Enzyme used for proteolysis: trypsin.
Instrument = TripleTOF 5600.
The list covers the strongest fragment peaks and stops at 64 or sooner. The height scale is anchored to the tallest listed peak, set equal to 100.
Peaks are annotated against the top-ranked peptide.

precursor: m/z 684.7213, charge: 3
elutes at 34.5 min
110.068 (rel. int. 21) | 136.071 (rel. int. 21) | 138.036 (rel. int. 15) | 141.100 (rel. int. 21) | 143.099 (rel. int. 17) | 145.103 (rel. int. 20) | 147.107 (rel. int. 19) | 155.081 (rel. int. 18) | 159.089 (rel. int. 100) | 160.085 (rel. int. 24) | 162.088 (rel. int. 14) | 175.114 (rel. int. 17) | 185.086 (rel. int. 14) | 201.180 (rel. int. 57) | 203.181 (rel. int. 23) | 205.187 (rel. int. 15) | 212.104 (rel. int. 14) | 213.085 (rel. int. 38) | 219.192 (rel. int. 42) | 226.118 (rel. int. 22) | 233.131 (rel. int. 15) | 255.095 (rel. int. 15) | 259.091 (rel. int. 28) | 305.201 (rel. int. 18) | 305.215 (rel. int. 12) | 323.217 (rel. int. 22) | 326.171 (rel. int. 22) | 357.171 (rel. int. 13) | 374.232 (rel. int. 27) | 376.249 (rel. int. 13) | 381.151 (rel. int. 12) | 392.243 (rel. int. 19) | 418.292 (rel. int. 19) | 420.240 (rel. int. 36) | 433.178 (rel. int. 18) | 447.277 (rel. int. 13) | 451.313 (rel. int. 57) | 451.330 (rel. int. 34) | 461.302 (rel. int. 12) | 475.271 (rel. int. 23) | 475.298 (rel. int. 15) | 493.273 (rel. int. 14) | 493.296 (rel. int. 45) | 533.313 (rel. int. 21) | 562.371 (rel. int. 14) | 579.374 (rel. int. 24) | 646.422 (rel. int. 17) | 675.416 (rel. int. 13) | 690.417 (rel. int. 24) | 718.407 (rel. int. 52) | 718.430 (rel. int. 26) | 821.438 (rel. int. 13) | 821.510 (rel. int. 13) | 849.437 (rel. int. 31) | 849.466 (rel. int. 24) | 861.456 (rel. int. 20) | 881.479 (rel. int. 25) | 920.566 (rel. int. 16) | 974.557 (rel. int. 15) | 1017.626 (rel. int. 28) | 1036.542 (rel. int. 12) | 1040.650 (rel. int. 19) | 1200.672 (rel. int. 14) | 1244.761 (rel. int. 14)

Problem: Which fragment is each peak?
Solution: 451.313 = y1; 579.374 = y2; 920.566 = y5; 1017.626 = y6; 392.243 = b1; 493.296 = b2; 718.407 = b4; 849.437 = b5

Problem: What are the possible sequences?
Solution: [iTRAQ8plex]-STPQMWPDLIQK[iTRAQ8plex] (prob. 99%)

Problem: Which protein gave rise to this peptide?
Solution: Beta-galactosidase (Ahy_A03g016863, A0A445E4I7), residues 54 to 65; number of other genes with the same peptide: 2.

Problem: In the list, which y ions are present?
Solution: y1, y2, y5 and y6.

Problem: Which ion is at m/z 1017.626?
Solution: That peak, m/z 1017.626, is y6: the last 6 residues (PDLIQK), charge 1+.

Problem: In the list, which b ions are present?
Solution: b1, b2, b4 and b5.